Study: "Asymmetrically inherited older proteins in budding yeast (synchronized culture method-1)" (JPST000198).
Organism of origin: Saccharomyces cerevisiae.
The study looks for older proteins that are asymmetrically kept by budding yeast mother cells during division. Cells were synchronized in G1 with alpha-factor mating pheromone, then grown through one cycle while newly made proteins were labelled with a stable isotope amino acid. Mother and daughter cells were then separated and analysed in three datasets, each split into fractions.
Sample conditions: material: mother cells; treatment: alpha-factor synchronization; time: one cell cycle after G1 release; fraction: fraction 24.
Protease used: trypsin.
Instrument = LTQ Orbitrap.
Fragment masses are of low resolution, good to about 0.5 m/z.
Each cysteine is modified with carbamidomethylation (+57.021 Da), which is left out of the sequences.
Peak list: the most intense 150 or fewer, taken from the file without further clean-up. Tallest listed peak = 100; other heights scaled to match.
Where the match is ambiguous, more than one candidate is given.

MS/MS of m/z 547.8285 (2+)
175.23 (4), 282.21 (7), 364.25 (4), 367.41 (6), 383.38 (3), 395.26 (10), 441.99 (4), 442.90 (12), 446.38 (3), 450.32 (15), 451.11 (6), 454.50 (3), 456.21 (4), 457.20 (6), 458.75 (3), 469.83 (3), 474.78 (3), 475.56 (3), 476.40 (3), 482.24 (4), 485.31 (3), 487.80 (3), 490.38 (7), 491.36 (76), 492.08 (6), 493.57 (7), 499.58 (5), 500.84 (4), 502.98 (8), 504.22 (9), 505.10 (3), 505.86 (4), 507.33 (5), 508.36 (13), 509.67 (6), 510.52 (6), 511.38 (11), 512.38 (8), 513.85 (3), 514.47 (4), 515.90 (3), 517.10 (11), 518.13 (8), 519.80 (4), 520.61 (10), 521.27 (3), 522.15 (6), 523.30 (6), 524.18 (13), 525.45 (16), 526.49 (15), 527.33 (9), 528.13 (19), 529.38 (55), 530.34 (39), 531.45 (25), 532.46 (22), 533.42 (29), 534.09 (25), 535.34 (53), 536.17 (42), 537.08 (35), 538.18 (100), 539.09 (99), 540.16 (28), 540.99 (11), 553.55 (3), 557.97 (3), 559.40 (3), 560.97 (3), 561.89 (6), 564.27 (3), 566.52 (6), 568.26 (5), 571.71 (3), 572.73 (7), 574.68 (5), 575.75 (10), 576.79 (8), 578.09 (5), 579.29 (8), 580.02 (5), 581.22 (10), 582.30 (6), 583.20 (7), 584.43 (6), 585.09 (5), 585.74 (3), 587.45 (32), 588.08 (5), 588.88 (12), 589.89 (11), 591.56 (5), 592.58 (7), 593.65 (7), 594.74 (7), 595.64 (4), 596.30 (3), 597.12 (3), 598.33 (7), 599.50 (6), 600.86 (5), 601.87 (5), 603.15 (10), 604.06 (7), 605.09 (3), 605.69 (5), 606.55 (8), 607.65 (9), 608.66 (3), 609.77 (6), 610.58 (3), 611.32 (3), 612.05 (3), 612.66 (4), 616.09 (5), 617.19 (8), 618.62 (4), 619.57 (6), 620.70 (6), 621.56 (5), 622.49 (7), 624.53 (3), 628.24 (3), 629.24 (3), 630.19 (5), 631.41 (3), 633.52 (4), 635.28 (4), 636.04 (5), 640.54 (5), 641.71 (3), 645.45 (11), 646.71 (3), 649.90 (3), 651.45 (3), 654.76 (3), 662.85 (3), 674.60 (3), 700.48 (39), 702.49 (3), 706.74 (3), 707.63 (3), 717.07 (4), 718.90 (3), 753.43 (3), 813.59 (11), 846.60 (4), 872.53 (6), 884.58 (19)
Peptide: IPAIIHGFAR
Confidence: near certain, 99%
Mass error: +2.6 ppm; Intensity explained: 17%; From protein: Glutathione-specific gamma-glutamylcyclotransferase (GCG1, P32656); Location: 28-37; Species: Saccharomyces cerevisiae; Order taken from the database: F8-A9
Ion assignments:
- y_1, 175.23
- b_3, 282.21
- b_4, 395.26
- y_8(2+), 442.90
- y_4, 450.32
- b_5-H2O, 490.38
- y_9(2+), 491.36
- b_5, 508.36
- y_5, 587.45
- b_6, 645.45
- y_6, 700.48
- b_7, 702.49
- y_7, 813.59
- y_8, 884.58